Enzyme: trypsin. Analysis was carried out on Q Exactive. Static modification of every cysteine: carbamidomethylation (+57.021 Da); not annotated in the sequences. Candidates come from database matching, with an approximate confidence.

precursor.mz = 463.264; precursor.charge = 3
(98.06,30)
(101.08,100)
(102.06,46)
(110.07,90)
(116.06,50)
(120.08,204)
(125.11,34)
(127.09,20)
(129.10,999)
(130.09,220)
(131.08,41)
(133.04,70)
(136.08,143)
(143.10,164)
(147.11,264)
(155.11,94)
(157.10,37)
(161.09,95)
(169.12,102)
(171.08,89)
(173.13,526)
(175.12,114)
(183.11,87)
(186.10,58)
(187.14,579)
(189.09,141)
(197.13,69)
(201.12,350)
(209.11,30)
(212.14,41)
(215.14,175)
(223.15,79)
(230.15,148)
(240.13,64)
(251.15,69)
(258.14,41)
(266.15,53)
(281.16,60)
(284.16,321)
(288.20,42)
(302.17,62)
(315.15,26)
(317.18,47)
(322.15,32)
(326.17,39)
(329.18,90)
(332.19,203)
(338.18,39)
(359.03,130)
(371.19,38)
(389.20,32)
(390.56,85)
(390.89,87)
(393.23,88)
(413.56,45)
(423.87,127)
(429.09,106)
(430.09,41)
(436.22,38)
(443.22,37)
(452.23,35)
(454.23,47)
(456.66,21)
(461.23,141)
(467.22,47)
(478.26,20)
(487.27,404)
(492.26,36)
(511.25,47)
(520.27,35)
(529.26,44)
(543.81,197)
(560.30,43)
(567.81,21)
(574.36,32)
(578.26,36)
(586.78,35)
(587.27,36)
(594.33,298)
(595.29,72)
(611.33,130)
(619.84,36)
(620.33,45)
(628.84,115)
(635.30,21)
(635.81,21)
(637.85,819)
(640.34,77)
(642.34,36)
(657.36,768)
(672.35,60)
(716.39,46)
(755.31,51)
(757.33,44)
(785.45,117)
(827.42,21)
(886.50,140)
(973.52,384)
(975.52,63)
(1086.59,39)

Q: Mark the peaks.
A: Imm-E 102.06, y1-H2O 129.10, y1 147.11, int(ST-CO) 161.09, a2 173.13, int(TI-CO) 187.14, int(ST) 189.09, int(PV) 197.13, b2 201.12, int(TK-H2O) 212.14, int(TI) 215.14, int(TK) 230.15, y2-NH3 258.14, b3-H2O 284.16, b3 302.17, int(STK) 317.18, int(PVE) 326.17, y6^2 329.18, y3 332.19, int(STIS) 389.20, y7^2 393.23, y4-H2O 443.22, y9-H2O^2 478.26, y9^2 487.27, int(PVEGQ) 511.25, y10^2 543.81, y5 560.30, y11^2 594.33, y12-H2O^2 628.84, y12^2 637.85, y6 657.36, y7 785.45, y8 886.50, y9 973.52

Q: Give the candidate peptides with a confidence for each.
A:
1. ISTISTKPVEGQK | very strong